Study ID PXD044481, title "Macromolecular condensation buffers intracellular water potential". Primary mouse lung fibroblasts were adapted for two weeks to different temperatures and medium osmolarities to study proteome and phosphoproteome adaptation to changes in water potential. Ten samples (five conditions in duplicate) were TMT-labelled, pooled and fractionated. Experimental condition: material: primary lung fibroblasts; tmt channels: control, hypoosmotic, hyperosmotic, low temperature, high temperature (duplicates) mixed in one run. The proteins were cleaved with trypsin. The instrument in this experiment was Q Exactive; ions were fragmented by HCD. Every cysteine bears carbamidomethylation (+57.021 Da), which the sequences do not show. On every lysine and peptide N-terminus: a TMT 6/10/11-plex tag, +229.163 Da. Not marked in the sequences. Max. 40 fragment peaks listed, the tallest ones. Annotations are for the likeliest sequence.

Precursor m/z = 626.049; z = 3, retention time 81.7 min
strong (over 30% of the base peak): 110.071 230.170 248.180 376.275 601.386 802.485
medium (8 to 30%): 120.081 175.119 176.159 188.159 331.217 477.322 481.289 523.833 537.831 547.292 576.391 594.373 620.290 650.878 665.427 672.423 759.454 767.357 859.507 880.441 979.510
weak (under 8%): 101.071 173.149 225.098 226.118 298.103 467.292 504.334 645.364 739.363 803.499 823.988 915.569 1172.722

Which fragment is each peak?
376.275 -> y1 +K, 477.322 -> y2 +T, 576.391 -> y3 +V, 802.485 -> y5 +PE, 915.569 -> y6 +L, 665.427 -> y8(2+) +GK, 331.217 -> b1 +T, 547.292 -> b3 +TD, 481.289 -> b5(2+) +GK, 537.831 -> b6(2+) +L, 650.878 -> b8(2+) +PE, 230.170 -> cleaved tag

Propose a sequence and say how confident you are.
TTDGKLPEVTK
Certainty: confident, 99%